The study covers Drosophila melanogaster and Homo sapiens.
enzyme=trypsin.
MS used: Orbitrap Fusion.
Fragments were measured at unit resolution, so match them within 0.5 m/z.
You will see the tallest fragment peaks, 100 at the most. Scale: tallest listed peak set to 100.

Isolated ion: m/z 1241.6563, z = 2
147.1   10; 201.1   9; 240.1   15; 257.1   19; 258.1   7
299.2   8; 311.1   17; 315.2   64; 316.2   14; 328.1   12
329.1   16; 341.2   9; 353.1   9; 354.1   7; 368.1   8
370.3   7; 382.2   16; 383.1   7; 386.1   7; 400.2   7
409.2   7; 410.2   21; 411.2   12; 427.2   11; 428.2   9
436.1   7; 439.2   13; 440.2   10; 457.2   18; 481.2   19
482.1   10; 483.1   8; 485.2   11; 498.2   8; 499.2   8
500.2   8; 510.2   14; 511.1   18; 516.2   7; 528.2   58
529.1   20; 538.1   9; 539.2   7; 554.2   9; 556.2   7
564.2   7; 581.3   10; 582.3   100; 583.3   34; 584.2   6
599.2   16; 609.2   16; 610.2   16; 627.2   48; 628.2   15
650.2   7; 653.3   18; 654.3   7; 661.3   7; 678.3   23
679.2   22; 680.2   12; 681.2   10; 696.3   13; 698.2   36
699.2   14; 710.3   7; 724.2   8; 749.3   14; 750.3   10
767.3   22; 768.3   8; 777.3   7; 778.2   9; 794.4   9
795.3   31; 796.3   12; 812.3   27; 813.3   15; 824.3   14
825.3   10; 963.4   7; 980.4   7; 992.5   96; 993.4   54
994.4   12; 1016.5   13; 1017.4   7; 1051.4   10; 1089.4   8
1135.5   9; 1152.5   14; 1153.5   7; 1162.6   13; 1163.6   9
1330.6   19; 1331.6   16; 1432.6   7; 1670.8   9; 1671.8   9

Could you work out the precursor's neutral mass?
The value is 2481.298 Da, the product of (m/z − 1.00728) and 2.

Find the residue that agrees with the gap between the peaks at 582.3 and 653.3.
Between the peaks lies a gap of 71.0, matching alanine (A), for which the residue mass is 71.0.

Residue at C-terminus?
Residue: lysine (K).

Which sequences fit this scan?
AEQQAVANPAATPAGLPAGGGAPGLPAK [almost certain]

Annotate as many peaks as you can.
147.1 -> y1, 201.1 -> b2 or y2-NH3, 311.1 -> b3-H2O, 315.2 -> y3, 329.1 -> b3, 410.2 -> y4-H2O, 428.2 -> y4, 439.2 -> b4-H2O, 457.2 -> b4, 485.2 -> y5, 510.2 -> b5-H2O, 511.1 -> b5-NH3, 528.2 -> b5, 529.1 -> b5 isotope, 564.2 -> y6-H2O, 582.3 -> y6, 583.3 -> y6 isotope, 599.2 -> a6, 609.2 -> b6-H2O, 627.2 -> b6, 628.2 -> b6 isotope, 653.3 -> y7, 654.3 -> y7 isotope, 698.2 -> b7, 699.2 -> b7 isotope, 710.3 -> y8, 749.3 -> y9-H2O, 767.3 -> y9, 768.3 -> y9 isotope, 794.4 -> b8-H2O, 795.3 -> b8-NH3, 796.3 -> b8-NH3 isotope, 812.3 -> b8, 813.3 -> b8 isotope, 824.3 -> y10, 963.4 -> b10-NH3, 980.4 -> b10, 992.5 -> y12, 993.4 -> y12 isotope, 1051.4 -> b11, 1135.5 -> b12-NH3, 1152.5 -> b12, 1153.5 -> b12 isotope, 1162.6 -> y14, 1163.6 -> y14 isotope, 1330.6 -> y16, 1331.6 -> y16 isotope, 1670.8 -> y20, 1671.8 -> y20 isotope

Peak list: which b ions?
b3, b4, b5, b6, b7, b8, b10, b11 and b12.